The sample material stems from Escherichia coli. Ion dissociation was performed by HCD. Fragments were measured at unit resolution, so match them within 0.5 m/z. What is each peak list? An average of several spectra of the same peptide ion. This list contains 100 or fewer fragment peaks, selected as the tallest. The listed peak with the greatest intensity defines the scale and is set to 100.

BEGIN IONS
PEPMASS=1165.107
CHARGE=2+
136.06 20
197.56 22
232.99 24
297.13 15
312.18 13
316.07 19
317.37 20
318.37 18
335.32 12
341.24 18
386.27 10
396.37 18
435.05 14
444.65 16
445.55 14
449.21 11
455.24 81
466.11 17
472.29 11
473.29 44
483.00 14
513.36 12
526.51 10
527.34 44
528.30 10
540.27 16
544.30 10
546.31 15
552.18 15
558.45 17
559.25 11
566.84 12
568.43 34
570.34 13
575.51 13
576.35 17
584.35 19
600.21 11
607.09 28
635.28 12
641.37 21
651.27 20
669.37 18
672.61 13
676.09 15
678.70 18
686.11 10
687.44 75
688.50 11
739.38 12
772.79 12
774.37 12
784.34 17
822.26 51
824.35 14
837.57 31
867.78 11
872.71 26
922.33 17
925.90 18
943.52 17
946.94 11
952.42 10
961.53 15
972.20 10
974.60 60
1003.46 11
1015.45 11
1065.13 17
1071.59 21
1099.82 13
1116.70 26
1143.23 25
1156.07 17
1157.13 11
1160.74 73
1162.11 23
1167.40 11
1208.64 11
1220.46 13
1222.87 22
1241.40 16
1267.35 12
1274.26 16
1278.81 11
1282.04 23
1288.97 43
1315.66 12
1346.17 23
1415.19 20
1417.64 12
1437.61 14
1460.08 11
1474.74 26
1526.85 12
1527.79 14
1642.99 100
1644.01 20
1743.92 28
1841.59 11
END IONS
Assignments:
- 317.37: y(3)
- 455.24: b(4)-H2O
- 473.29: b(4)
- 527.34: y(5)
- 528.30: y(5) isotope
- 558.45: a(5)
- 568.43: b(5)-H2O
- 641.37: y(6)
- 669.37: b(6)-H2O
- 687.44: b(6)
- 688.50: b(6) isotope
- 784.34: b(7)
- 822.26: y(16)++
- 837.57: b(8)-H2O
- 872.71: y(17)++
- 974.60: y(9)
- 1156.07: parent-H2O++
- 1160.74: y(11)
- 1288.97: y(12)
- 1417.64: y(13)
- 1474.74: y(14)
- 1527.79: y(15)-H2O
- 1642.99: y(16)
- 1644.01: y(16) isotope
- 1743.92: y(17)
Rank 1: Q(-17.03)FLTLTPAGEQSVDFANPLAVK
Probability: 0.99
Chemical formula: C107H165N25O33
Calculated mass: 2328.2002 Da
Share of listed intensity explained: 44%
Organism: Escherichia coli
Residues the ladder does not order: Q1-T4, S12-V13, D14-A16, P18-L19, A20-K22